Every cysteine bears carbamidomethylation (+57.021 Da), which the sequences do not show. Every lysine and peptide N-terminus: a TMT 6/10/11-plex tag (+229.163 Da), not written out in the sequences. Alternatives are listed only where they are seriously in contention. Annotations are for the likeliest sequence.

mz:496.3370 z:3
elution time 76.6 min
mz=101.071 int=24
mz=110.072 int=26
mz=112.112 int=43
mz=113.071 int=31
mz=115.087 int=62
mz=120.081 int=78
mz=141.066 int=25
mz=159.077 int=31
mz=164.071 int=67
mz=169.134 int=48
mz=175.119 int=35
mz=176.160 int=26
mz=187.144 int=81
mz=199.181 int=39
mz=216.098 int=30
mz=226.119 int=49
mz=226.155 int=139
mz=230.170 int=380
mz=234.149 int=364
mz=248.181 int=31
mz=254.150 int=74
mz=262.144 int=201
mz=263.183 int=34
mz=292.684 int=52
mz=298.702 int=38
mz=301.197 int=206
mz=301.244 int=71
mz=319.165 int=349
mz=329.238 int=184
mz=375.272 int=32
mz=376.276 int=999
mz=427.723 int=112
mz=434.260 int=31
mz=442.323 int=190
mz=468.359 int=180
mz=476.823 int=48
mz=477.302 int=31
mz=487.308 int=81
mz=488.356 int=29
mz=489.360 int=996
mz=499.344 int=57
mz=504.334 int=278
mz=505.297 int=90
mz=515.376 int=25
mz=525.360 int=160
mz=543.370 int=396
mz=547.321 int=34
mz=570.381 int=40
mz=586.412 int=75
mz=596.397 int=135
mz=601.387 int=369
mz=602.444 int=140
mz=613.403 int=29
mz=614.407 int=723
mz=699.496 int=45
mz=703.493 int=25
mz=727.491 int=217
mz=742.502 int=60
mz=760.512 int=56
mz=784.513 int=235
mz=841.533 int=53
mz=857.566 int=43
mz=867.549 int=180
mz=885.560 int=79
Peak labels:
mz,ion
141.07,internal GT-H2O
159.08,internal GT
230.17,whole tag
301.24,a1
329.24,b1
376.28,y1
442.32,b2
489.36,y2
515.38,a3
525.36,b3-H2O
543.37,b3
586.41,a4
596.40,b4-H2O
602.44,y3
614.41,b4
699.50,a5
703.49,y4
727.49,b5
742.50,y5-H2O
760.51,y5
784.51,b6
857.57,a7
867.55,b7-H2O
885.56,b7
ID: VLTALGTILK
ID confidence: 99%
Error: -0.6 ppm
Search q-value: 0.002
Neutral mass: 1485.989 Da
Stretches of unproven order: none

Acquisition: The sample was sourced from Mus musculus. Recorded for this sample: strain: C57BL/6J; material: heart left ventricle. Digestion of the proteins employed trypsin. The peptide ions were fragmented by HCD; the mass spectrometer was Q Exactive.